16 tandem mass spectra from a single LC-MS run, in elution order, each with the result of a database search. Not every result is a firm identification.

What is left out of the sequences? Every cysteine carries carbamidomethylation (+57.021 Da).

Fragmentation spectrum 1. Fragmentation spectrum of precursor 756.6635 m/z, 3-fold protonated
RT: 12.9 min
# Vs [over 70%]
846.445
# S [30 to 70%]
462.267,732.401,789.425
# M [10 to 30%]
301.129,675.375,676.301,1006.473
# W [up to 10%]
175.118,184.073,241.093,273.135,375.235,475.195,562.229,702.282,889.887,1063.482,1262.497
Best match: none found

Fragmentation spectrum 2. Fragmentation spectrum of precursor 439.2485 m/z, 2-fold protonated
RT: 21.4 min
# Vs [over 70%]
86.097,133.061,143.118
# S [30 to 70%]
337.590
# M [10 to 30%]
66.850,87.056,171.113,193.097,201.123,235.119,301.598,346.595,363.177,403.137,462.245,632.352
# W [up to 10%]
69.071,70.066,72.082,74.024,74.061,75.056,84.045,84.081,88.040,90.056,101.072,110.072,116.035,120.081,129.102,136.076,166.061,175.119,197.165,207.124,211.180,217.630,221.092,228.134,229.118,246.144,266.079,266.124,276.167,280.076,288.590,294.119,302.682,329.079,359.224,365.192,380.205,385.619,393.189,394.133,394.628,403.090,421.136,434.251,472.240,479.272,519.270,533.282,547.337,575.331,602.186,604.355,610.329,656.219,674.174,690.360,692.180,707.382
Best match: unassigned

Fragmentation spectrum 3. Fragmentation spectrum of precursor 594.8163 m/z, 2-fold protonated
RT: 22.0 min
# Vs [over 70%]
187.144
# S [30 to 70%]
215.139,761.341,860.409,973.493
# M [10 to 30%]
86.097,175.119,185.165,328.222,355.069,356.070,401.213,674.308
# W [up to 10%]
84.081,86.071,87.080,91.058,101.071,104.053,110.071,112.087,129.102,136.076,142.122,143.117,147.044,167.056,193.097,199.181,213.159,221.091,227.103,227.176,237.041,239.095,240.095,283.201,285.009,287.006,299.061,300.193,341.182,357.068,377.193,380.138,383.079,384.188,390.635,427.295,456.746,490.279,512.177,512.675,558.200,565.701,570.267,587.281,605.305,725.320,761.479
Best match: unknown
Part of the spectrum fits: TILVSSGEPER (2+), giving y1 175.12, b2 215.14, b3 328.22, y3 401.21, b4 427.30, y5 587.28, y6 674.31, y7 761.34, y8 860.41, y9 973.49

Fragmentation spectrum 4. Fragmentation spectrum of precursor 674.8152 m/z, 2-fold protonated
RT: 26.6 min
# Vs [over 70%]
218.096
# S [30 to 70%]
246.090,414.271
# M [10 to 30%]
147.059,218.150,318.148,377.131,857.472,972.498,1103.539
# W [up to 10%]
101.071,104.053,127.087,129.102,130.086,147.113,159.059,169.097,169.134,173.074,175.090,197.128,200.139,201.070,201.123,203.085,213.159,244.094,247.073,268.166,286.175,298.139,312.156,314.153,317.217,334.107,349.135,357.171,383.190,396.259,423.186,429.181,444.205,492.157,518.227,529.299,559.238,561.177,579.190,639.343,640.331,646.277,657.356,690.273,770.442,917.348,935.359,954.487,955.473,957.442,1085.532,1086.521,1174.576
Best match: LLEACGM[Oxidation]PQDAK (very weak)
Annotated peaks:
| m/z | ion |
|---|---|
| 147.11 | y1 |
| 218.15 | y2 |
| 129.10 | y1-H2O |
| 130.09 | y1-NH3 |
| 200.14 | y2-H2O |
| 201.12 | y2-NH3 |
| 444.21 | y4-NH3 |
| 101.07 | imm Q |
| 104.05 | imm M |

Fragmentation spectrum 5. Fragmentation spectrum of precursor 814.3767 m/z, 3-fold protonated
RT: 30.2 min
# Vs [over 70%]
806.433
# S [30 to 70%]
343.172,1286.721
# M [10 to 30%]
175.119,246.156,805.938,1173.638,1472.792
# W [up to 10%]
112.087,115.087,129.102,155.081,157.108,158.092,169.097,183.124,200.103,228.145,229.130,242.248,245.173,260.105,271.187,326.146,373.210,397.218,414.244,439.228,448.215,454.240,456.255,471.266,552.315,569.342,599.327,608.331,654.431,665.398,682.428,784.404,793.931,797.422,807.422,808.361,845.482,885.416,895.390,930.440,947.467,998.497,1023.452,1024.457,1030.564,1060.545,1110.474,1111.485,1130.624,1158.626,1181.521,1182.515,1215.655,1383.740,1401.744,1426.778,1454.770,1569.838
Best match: unidentified
Part of the spectrum fits: RADILLYGQQGPAAR (2+), giving y1 175.12, b2 228.15, y2 246.16, b3 343.17, y4 414.24, b4 456.26, y5 471.27, b5 569.34, y6 599.33, b6 682.43, y8 784.40, b7 845.48, y9 947.47, b9 1030.56, b10 1158.63, y11 1173.64, b11 1215.66, y12 1286.72, b13 1383.74, y13 1401.74, b14 1454.77, y14 1472.79

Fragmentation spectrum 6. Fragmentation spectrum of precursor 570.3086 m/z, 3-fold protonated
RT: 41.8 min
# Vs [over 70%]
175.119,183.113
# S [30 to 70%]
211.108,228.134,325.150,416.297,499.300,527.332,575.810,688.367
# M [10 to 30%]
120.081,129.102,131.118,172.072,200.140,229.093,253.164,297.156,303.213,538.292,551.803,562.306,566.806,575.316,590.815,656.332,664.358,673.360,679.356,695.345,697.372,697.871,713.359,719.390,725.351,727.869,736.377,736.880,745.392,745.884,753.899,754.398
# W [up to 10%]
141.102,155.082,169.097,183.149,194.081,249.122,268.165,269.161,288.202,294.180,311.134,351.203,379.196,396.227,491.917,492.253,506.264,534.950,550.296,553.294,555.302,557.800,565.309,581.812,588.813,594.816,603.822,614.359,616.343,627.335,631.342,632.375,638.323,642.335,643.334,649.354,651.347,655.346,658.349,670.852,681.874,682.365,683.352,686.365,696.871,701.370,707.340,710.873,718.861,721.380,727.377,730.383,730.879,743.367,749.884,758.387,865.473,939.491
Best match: no confident match

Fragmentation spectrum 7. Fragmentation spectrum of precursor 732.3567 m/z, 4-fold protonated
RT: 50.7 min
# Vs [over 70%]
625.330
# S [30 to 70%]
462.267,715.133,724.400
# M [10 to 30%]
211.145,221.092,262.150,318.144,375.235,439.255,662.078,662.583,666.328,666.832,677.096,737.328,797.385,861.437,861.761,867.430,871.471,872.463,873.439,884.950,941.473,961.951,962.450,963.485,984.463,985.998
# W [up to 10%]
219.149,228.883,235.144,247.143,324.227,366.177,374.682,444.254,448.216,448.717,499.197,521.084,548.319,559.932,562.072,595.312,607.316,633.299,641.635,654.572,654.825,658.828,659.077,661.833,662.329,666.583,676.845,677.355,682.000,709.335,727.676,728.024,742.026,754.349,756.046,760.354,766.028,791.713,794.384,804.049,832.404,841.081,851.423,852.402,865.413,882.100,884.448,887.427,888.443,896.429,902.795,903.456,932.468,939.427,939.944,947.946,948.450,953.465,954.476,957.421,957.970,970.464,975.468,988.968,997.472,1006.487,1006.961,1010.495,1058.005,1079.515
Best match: no peptide assigned

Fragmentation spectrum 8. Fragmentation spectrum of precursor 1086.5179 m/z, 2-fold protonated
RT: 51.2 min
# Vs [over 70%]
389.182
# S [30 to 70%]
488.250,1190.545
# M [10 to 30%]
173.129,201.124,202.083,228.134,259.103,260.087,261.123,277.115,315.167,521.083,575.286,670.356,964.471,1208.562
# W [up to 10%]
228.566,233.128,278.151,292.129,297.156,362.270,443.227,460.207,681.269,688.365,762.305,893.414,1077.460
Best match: unknown

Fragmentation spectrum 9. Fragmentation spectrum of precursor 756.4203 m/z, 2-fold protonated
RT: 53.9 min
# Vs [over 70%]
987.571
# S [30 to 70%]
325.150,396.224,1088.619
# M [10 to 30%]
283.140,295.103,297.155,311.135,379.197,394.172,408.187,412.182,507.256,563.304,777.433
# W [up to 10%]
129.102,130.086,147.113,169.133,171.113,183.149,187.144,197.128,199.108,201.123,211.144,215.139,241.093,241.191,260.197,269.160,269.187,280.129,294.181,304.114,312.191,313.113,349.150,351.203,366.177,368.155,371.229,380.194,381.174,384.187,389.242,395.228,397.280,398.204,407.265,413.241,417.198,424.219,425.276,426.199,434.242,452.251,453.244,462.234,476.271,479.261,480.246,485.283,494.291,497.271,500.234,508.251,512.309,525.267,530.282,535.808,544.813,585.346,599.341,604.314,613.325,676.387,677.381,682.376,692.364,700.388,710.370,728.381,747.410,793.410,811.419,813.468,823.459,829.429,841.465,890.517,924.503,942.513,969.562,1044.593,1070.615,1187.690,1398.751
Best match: unassigned

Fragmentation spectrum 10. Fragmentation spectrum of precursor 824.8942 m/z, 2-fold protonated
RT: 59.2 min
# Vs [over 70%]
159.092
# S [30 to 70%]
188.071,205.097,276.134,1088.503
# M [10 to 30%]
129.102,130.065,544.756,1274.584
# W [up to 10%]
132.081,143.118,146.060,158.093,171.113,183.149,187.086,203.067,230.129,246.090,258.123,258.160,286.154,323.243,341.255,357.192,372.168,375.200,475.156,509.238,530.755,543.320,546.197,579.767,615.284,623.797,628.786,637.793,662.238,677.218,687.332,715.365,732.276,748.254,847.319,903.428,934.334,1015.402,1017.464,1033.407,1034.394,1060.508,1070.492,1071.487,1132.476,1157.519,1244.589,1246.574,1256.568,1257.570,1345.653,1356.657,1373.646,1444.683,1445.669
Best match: unknown

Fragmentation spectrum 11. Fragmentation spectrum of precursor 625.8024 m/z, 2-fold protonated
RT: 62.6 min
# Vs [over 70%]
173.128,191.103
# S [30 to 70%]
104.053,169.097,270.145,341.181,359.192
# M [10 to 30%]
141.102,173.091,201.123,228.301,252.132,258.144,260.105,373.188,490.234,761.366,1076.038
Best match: no reliable match

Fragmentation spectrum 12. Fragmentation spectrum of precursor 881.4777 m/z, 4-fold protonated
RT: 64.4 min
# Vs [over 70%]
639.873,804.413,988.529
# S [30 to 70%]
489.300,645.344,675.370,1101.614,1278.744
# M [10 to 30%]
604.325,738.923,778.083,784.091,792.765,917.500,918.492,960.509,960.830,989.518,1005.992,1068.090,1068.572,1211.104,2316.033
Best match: unknown

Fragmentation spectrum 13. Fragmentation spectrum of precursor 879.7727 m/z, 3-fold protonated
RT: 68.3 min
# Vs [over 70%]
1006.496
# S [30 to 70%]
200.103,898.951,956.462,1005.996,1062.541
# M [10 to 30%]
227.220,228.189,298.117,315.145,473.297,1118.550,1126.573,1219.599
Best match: not identified

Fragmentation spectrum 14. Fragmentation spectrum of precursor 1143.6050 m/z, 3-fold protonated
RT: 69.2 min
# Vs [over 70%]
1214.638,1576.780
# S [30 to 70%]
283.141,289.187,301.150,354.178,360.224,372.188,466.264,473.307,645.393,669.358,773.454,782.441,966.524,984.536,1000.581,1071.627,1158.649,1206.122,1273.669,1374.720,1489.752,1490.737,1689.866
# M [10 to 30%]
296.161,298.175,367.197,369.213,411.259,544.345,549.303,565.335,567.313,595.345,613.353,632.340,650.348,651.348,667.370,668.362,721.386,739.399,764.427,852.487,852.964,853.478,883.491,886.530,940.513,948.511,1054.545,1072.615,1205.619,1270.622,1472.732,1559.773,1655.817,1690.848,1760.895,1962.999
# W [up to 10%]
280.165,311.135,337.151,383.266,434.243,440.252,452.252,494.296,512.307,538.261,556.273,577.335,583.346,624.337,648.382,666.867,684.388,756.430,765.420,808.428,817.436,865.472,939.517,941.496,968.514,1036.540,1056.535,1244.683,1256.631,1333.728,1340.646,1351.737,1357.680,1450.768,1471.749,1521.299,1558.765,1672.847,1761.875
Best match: no reliable match

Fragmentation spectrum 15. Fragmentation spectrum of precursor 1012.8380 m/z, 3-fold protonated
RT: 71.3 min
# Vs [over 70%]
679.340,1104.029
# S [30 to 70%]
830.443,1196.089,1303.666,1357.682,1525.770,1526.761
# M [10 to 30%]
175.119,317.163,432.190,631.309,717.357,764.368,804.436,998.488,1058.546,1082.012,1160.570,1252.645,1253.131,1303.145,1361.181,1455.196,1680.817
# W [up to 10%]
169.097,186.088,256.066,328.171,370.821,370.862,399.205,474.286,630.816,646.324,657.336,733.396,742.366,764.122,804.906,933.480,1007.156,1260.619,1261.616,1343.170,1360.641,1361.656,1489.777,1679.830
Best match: no confident match

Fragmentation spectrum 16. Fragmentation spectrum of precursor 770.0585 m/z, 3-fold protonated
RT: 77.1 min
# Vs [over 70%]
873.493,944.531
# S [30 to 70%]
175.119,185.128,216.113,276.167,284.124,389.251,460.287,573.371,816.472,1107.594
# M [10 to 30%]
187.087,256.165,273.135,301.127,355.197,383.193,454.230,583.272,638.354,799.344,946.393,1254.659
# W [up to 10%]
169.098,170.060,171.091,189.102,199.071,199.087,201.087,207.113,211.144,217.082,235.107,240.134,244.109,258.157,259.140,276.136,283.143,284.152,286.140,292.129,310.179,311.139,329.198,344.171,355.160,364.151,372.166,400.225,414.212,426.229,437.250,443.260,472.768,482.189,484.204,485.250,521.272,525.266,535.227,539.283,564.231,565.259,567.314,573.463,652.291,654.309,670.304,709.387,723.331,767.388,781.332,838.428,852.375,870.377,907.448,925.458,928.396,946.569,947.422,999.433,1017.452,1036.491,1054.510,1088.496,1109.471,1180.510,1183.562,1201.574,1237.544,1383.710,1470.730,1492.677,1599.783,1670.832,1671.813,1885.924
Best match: not identified

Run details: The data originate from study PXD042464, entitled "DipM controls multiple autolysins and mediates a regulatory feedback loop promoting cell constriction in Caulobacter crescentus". The sample was obtained from Caulobacter vibrioides. Experimental condition: strain: NA1000 derivative; material: cells; extract: anti-FLAG co-immunoprecipitation after formaldehyde crosslinking. Enzyme used for proteolysis: trypsin. For these measurements the instrument was Q Exactive Plus and fragmentation was done by HCD.